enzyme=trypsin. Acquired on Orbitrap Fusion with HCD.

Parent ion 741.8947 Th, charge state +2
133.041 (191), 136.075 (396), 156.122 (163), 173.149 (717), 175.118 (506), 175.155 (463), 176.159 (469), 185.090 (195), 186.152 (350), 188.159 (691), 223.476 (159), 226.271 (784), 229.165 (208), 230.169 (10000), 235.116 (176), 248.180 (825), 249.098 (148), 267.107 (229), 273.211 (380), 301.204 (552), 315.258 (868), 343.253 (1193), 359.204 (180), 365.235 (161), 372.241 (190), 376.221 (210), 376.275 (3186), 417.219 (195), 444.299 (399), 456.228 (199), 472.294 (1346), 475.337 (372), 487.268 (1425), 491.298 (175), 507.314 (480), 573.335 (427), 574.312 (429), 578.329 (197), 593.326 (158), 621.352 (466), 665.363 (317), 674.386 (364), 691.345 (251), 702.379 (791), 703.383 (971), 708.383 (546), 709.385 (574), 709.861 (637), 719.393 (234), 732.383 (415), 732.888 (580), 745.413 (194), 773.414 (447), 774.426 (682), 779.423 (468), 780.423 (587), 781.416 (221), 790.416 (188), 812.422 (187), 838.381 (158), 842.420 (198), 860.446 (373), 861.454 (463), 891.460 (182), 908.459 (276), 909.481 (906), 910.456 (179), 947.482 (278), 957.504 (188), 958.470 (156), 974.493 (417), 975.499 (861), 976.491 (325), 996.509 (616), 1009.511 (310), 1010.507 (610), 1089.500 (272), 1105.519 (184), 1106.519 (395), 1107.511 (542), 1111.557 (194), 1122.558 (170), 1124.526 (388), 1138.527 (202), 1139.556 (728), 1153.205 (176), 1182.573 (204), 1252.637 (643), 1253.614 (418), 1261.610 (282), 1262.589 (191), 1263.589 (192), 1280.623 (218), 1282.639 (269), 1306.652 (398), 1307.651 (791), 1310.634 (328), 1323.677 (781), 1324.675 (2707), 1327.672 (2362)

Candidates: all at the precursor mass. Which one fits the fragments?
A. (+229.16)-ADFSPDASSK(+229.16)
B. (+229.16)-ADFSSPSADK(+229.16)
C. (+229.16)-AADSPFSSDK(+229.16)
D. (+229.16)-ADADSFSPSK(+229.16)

It is C, (+229.16)-AADSPFSSDK(+229.16).

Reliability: 0.99
Annotated peaks:
376.275	y1
491.298	y2
578.329	y3
665.363	y4
812.422	y5
909.481	y6
996.509	y7
1182.573	y9
301.204	b1
372.241	b2
487.268	b3
1107.511	b9
891.460	y6-H2O
1089.500	b9-H2O
273.211	a1
732.888	precursor-H2O 2+
230.169	tag ion